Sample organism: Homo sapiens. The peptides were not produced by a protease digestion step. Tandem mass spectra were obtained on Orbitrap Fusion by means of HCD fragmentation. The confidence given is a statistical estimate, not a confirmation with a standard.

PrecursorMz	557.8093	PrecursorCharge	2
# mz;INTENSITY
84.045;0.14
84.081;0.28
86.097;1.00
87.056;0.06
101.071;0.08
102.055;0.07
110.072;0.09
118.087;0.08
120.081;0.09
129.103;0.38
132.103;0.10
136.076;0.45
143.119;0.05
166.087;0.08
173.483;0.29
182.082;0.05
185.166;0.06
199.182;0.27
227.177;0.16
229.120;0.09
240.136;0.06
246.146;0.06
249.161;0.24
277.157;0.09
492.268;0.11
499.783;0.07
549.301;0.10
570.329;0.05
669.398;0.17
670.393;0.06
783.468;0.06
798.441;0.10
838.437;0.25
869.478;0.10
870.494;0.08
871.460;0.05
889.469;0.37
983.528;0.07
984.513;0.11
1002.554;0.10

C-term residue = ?
Leucine or isoleucine, written L/I.

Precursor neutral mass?
Multiplying (m/z − 1.00728) by 2 gives a neutral mass of 1113.604 Da.

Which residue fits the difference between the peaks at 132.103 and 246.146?
With a residue mass of 114.043, asparagine (N) matches the gap of 114.043.

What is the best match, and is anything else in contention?
KLQEAVEANL
Assignment confidence: 0.99
Competing matches: nothing close

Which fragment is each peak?
imm(E-18) = 84.045 | imm(K-17) = 84.081 | imm(L/I) = 86.097 | imm(N) = 87.056 | imm(Q) = 101.071 | imm(E) = 102.055 | y1 = 132.103 | y2-17 = 229.120 | y2 = 246.146 | b5-17^2 = 277.157 | b9^2 = 492.268 | p-17^2 = 549.301 | b5 = 570.329 | b6 = 669.398 | b7 = 798.441 | b8 = 869.478 | b9 = 983.528
Probably co-isolated: ILEEKGLSQV (2+), giving y1 = 118.087 | b2 = 227.177 | b7 = 783.468 | b8 = 870.494 | y8 = 889.469 | y9 = 1002.554